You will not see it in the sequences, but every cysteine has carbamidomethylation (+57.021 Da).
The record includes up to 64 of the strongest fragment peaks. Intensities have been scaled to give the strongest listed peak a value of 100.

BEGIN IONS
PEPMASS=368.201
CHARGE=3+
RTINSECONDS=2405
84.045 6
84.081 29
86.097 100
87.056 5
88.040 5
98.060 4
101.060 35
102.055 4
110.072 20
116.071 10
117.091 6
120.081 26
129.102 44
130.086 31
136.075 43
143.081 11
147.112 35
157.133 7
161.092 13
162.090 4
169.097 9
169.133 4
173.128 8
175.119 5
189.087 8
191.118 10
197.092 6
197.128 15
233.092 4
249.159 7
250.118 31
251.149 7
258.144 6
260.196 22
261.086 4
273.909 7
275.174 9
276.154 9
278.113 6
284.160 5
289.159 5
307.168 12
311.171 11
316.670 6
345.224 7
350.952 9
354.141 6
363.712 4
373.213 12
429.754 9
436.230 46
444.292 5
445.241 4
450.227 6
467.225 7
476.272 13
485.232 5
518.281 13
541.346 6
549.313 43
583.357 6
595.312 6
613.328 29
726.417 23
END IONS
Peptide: VNYLHSEIK
Est. probability: 99%
Competing matches: none found
Modified residues: none
Molecular formula: C50H79N13O15
Monoisotopic mass: 1101.5819 Da
Explained intensity: 54%
Bond coverage: 6 of 8
Source protein: UvrABC system protein B (uvrB, A0ABM5M1J6)
Position in protein: 472-480
Protein's organism: Bacillus atrophaeus
Measured neutral mass: 1101.581 Da
Peak labels: 84.045 [imm. E-H2O] | 84.081 [imm. K-NH3] | 86.097 [imm. L/I] | 87.056 [imm. N] | 102.055 [imm. E] | 110.072 [imm. H] | 129.102 [y1-H2O] | 130.086 [y1-NH3] | 136.075 [imm. Y] | 147.112 [y1] | 197.092 [b2-NH3] | 250.118 [int. NY-CO] | 251.149 [int. LH] | 260.196 [y2] | 278.113 [int. NY] | 307.168 [y5^2] | 354.141 [int. HSE] | 363.712 [y6^2] | 445.241 [y7^2] | 467.225 [int. LHSE] | 476.272 [y4] | 595.312 [y5-H2O] | 613.328 [y5] | 726.417 [y6]

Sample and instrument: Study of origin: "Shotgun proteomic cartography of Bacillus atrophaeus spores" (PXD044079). The sample under study is from Bacillus atrophaeus ATCC 9372. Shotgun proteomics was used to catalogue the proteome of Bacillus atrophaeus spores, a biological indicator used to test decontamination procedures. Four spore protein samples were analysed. Conditions of this sample: strain: ATCC 9372; material: spores; extract: SDS-PAGE single band, trypsin digest. Proteolytic enzyme: trypsin. Data acquired on Q Exactive HF.